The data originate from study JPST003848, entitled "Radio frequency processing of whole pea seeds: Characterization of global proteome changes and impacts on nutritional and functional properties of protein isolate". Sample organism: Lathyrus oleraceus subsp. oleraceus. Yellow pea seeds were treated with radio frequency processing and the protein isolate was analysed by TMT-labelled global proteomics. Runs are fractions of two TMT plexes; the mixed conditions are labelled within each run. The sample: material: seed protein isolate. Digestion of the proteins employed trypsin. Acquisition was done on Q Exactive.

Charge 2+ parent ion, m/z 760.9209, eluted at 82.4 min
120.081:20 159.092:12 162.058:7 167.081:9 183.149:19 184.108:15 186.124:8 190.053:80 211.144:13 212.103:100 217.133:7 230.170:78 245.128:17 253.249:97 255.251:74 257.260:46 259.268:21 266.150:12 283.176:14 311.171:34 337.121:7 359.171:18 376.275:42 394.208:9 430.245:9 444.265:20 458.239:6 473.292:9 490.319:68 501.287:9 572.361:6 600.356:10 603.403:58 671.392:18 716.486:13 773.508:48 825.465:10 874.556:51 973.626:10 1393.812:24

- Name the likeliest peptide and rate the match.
  [+42.0106]-M[+15.9949]FPNVTGLLNK[+229.1629]
Certainty: 99%

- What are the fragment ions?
  376.28 y1 | 490.32 y2 | 603.40 y3 | 716.49 y4 | 773.51 y5 | 874.56 y6 | 973.63 y7 | 190.05 b1 | 337.12 b2 | 473.29 y2-NH3 | 162.06 a1 | 311.17 int. PNV | 359.17 int. FPN | 458.24 int. FPNV | 120.08 F immonium | 230.17 cleaved tag

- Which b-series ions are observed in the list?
  b1 and b2.